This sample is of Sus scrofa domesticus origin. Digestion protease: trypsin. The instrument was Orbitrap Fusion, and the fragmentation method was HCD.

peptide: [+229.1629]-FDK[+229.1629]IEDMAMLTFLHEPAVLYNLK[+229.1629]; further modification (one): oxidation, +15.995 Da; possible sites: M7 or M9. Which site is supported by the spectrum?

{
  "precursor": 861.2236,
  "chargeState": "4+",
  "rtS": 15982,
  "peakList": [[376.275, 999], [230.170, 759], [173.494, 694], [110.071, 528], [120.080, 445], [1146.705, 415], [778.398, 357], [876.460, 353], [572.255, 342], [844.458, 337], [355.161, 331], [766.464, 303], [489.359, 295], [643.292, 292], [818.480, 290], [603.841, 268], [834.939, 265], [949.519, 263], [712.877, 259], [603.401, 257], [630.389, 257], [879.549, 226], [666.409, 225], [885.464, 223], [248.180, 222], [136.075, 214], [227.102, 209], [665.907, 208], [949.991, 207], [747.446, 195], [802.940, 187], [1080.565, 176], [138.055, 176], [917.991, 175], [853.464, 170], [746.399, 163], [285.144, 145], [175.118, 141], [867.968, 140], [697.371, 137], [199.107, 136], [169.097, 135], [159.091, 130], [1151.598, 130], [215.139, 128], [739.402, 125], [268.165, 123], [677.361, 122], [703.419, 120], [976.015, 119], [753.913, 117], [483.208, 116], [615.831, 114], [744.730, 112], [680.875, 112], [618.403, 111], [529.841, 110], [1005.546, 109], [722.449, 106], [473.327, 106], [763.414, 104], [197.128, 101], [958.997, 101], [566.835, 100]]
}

Localization to M7 is in line with b(7)++ at 677.361 and b(8)++ at 712.877; localization to M9 is not. It is on M7, making the peptide [+229.1629]-FDK[+229.1629]IEDM[+15.9949]AMLTFLHEPAVLYNLK[+229.1629].

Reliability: 0.98
Matched peaks: 376.28 is y(1)+; 489.36 is y(2)+; 603.40 is y(3)+; 766.46 is y(4)+; 879.55 is y(5)+; 1146.71 is y(8)+; 603.84 is b(6)++; 677.36 is b(7)++; 712.88 is b(8)++; 778.40 is b(9)++; 834.94 is b(10)++; 885.46 is b(11)++; 959.00 is b(12)++; 876.46 is b(11)-H2O++; 949.99 is b(12)-H2O++; 268.17 is internal PAV; 110.07 is imm. H; 120.08 is imm. F; 136.08 is imm. Y; 230.17 is cleaved tag